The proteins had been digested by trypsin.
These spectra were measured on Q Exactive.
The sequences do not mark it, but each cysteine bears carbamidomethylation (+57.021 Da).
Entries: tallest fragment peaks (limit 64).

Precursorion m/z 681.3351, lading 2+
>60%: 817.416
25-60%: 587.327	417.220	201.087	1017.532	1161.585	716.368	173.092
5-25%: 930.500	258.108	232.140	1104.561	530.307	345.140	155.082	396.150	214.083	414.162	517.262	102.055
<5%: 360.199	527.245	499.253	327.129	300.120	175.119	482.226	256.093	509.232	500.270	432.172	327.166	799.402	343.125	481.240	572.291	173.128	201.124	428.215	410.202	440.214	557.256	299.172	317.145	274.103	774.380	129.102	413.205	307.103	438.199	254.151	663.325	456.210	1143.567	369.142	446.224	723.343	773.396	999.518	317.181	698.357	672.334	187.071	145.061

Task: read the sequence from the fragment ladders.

A neutral mass of 1360.656 Da follows from the precursor at m/z 681.3351 with charge 2+.

y series read C-terminus first; origin at water plus a proton (19.018):
y1 175.119: +156.101 = R
y2 232.140: +57.021 = G
y3 360.199: +128.059 = Q
y4 417.220: +57.021 = G
y5 530.307: +113.087 = L/I
y6 587.327: +57.020 = G
y7 716.368: +129.041 = E
y8 817.416: +101.048 = T
y9 930.500: +113.084 = L/I
y10 1017.532: +87.032 = S
y11 1104.561: +87.029 = S
y12 1161.585: +57.024 = G
From the last y ion up to MH+: 200.08 = perhaps A + E (order unknown)

We read the b series from the N-terminus, starting from a proton (1.007):
b2 201.087: +200.080 = perhaps A + E (order unknown)
b3 258.108: +57.021 = G
b4 345.140: +87.032 = S
b5 432.172: +87.032 = S

Sequence with mass gaps: (200.080 Da)GSSLTEGLGQGR. Each L may be isoleucine.

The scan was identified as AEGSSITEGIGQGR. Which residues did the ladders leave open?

200.080 = AE (calculated 200.080)
Calculated mass 1360.658 Da; observed 1360.656 Da.

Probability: 99%
Fragment matches: imm(E) (102.055); internal GS (145.061); a2 (173.092); internal SI-CO (173.128); y1 (175.119); internal EG (187.071); b2 (201.087); internal SI (201.124); y2 (232.140); internal EGS-H2O (256.093); b3 (258.108); internal EGS (274.103); internal IGQ (299.172); a4 (317.145); b4-H2O (327.129); b4 (345.140); y3 (360.199); b5-H2O (414.162); y4 (417.220); b5 (432.172); y10-H2O(2+) (500.270); b6-H2O (527.245); y5 (530.307); y12-H2O(2+) (572.291); y6 (587.327); precursor-H2O(2+) (672.334); y7-H2O (698.357); y7 (716.368); y8-H2O (799.402); y8 (817.416); y9 (930.500); y10-H2O (999.518); y10 (1017.532); y11 (1104.561); y12-H2O (1143.567); y12 (1161.585)